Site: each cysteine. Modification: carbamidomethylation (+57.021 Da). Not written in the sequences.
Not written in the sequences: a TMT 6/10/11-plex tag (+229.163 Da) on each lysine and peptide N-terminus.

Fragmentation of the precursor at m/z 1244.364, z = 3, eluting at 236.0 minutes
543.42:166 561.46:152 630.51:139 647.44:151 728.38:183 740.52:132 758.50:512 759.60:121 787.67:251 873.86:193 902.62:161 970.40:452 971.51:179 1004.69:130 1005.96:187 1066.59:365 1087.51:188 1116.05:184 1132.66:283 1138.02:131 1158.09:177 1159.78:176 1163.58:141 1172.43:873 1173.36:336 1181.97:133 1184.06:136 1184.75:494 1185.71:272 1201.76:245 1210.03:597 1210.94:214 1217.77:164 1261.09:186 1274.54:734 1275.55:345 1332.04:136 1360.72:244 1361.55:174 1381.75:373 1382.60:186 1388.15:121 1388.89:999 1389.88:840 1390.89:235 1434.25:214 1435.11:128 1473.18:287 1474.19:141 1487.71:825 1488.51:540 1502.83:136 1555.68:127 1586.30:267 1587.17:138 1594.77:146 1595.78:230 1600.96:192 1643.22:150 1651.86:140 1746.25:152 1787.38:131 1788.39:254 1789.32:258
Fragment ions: 561.46: y3, 787.67: y5, 902.62: y6, 1388.89: y10, 1746.25: y11, 873.86: y11++, 1066.59: y16++, 1116.05: y17++, 1274.54: y20++, 1332.04: y21++, 1381.75: y22++, 1487.71: y24++, 1087.51: y27+++, 543.42: b3, 630.51: b4, 758.50: b5, 1184.75: b9, 1600.96: b13, 1473.18: b24++, 1643.22: b27++, 740.52: b5-H2O, 1172.43: y18++ or b19++, 759.60: b5 isotope, 1185.71: b9 isotope, 1389.88: y10 isotope
Leading candidate: ELASQPDVDGFLVGGASLKPE(me)FVDIINAK
ID confidence: favoured, 80%
Precursor neutral mass: 3730.070 Da

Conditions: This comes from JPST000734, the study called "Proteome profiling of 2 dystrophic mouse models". Taxon: Mus musculus. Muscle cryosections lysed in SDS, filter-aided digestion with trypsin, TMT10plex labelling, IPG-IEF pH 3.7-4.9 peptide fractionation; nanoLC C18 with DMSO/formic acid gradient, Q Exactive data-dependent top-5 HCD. Conditions of this sample: strain: C57BL/6 background; material: tibialis anterior muscle; health: mixed: healthy and Duchenne muscular dystrophy models; time: 16 weeks of age; multiplexed genotypes: wild type, mdx, mdx52 (3 mice each). Peptides were produced with trypsin as the protease. Instrument: Q Exactive (fragmentation by CID). Expect fragment mass errors of up to 0.5 m/z.